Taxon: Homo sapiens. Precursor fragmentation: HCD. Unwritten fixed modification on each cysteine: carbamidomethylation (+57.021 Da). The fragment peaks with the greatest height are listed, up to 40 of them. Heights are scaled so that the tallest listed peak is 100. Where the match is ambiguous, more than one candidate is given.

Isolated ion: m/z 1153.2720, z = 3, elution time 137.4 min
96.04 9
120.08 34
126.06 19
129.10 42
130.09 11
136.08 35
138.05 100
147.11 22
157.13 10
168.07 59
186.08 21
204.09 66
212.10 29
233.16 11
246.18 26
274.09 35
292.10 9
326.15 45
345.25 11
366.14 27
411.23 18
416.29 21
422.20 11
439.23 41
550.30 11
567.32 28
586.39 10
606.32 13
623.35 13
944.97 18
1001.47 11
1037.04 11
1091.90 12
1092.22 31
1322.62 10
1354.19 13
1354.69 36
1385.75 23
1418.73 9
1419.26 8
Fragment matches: 147.11: y_1+; 246.18: y_2+; 345.25: y_3+; 416.29: y_4+; 586.39: y_6+; 1385.75: y_12+; 1354.19: y_24++; 1091.90: y_29+++; 623.35: b_6+; 1037.04: b_19++; 129.10: y_1-H2O+; 130.09: y_1-NH3+; 606.32: b_6-NH3+; 157.13: a_2+; 326.15: PNN internal; 439.23: PNNL internal; 567.32: PNNLK internal; 120.08: Imm-F; 136.08: Imm-Y; 1092.22: y_29+++ 13C; 1354.69: y_24++ 13C
Candidate peptides:
1) LAPNNLKPVVAEFYGSKEDPQTFYYAVAVVK (0.90)
Mass error: -0.8 ppm; Explained intensity: 50%; Bond coverage: 9 of 30; Protein match: Serotransferrin (TF, P02787); Position in protein: 91-121; Order taken from the database: L1-A2, P3-L6, P8-D19, P20-Y25, A26-V27